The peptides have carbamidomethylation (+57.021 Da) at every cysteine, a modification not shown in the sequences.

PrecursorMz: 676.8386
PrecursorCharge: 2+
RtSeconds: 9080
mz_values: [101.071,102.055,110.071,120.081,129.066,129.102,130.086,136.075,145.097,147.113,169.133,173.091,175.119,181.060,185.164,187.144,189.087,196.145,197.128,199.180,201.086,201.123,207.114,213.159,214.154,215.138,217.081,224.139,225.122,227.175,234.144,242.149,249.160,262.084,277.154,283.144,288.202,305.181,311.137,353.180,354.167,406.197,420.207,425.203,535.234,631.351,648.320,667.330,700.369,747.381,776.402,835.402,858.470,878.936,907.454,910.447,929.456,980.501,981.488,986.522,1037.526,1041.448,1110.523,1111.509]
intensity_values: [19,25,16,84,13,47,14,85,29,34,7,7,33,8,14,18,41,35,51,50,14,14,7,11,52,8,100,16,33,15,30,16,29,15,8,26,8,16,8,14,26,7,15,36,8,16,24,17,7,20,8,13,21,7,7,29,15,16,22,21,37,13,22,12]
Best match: SEVGGFSTINVDK, high
Modifications: none
Precursor mass error: +0.5 ppm
Bonds covered: 5 of 12
From protein: JmjC domain-containing protein (TRIADDRAFT_27062, B3RZK9)
Protein positions: 210-222
Neutral mass: 1351.663 Da
Labelled peaks: 217.08 [b2], 120.08 [Imm-F], 129.10 [y1-H2O], 189.09 [a2], 1037.53 [y10], 147.11 [y1], 102.06 [Imm-E], 980.50 [y9], 130.09 [y1-NH3], 776.40 [y7]
Another precursor seems to contribute: QIEAYVIDDASK [z=2] - 234.14 [y2], 242.15 [b2], 305.18 [y3], 420.21 [y4], 535.23 [y5], 648.32 [y6], 747.38 [y7], 910.45 [y8], 981.49 [y9], 1110.52 [y10]

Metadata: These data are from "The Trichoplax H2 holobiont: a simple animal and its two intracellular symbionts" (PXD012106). The biological material was derived from Trichoplax sp. H2. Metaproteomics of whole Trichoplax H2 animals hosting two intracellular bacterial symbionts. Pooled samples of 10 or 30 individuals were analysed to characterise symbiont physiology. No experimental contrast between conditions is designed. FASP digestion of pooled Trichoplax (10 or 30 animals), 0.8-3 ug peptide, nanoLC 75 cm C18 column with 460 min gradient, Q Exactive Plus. Sample conditions: material: whole animals. The sample was digested using trypsin. Peptides were fragmented with HCD.